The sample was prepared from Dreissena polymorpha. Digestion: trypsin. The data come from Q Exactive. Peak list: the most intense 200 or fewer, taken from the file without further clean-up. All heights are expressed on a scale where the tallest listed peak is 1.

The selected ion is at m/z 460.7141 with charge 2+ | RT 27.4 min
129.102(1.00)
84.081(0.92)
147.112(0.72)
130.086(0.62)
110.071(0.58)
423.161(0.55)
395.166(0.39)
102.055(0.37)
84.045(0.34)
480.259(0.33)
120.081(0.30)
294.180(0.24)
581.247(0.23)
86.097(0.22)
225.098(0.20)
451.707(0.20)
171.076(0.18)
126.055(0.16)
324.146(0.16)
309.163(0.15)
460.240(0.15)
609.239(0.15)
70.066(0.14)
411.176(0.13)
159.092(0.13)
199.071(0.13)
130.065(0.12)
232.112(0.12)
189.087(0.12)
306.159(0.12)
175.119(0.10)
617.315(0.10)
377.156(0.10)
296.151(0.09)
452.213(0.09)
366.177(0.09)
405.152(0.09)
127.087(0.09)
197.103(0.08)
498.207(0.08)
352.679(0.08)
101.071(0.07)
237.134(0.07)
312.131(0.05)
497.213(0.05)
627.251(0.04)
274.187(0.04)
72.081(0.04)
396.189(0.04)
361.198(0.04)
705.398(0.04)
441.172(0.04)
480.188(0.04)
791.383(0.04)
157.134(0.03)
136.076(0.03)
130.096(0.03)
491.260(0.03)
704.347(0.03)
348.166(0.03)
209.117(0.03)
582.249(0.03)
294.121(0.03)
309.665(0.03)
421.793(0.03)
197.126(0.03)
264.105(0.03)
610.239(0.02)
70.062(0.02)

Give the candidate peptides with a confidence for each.
ESSHWFK
Confidence: probable, 90%
Lower-ranked matches: none

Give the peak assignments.
y(1): 147.112
y(2): 294.180
y(3): 480.259
y(4): 617.315
y(4)++: 309.163
y(5): 704.347
y(5)++: 352.679
y(6): 791.383
b(4): 441.172
b(5): 627.251
y(1)-H2O: 129.102
y(1)-NH3: 130.086
b(2)-H2O: 199.071
b(4)-H2O: 423.161
b(5)-H2O: 609.239
a(1): 102.055
a(2): 189.087
precursor-H2O++: 451.707
internal SH-CO: 197.103
internal SH: 225.098
internal SSH-H2O: 294.121
internal HW-CO: 296.151
internal SSH: 312.131
internal HW: 324.146
internal SHW: 411.176
internal SSHW: 498.207
Imm-E-H2O: 84.045
Imm-K-NH3: 84.081
Imm-H: 110.071
Imm-F: 120.081
Imm-W: 159.092
y(4)++ 13C: 309.665
precursor-H2O++ 13C: 452.213
b(5)-H2O 13C: 610.239

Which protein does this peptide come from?
Nucleoside diphosphate kinase (DPMN_116739, A0A9D4KPC5), residues 131 to 137.